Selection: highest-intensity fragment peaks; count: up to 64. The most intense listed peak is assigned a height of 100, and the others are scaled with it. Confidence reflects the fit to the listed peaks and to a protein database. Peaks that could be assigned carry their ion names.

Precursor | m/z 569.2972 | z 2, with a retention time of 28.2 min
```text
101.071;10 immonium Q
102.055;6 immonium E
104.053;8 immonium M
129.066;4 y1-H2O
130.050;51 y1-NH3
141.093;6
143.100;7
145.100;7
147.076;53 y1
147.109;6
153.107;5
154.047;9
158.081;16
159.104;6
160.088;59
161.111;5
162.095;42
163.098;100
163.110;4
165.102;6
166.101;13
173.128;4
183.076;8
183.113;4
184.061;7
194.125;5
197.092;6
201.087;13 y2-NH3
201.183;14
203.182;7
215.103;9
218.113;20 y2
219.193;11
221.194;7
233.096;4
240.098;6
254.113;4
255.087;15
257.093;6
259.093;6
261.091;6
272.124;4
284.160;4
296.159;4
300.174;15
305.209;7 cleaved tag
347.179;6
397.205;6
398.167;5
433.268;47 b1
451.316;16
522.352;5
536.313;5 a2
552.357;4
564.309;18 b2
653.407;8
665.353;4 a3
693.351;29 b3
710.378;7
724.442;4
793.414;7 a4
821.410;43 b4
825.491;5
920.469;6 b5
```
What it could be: {"[+304.2054]-QMEQVAQ": "99%"}
Modified residues: an iTRAQ 8-plex tag on the N-terminus | Theoretical neutral mass: 1136.5803 Da | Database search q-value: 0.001 | Protein match: Transgelin (TAGLN, Q01995) | Organism: Homo sapiens | Residues whose order the peaks leave open: none

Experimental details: The sample originates from Homo sapiens. Conditions of this sample: material: uterosacral ligament connective tissue. Enzymatic digestion was performed using trypsin. Spectrometer: Q Exactive.